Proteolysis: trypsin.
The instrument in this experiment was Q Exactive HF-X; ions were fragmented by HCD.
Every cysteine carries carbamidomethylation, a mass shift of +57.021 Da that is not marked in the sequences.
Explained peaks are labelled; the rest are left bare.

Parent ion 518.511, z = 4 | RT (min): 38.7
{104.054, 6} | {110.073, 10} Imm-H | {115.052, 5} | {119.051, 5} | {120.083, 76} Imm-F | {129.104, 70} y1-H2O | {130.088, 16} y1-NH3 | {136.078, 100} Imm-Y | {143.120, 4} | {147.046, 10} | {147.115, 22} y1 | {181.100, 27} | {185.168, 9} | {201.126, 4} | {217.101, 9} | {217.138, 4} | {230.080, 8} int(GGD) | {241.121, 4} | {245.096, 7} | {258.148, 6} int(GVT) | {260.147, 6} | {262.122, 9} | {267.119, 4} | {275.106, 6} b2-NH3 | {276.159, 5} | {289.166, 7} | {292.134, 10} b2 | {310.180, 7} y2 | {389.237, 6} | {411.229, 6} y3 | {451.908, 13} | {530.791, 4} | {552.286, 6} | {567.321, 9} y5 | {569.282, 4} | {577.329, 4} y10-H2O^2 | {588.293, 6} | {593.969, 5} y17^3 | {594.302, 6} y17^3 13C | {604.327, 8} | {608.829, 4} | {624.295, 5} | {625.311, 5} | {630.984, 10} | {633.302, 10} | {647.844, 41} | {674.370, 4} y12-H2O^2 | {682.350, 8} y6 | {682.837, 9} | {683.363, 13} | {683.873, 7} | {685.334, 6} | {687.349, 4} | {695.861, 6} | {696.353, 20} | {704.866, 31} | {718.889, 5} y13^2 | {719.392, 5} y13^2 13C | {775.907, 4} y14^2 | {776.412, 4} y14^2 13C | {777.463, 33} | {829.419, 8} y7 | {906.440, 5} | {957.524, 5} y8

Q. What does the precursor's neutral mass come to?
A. 2070.015 Da, from (m/z − 1.00728) × 4.

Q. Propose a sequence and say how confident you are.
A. YQGGDNAGHTIKFDGVTYK 99%

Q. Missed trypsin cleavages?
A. Uncut after K12; total 1.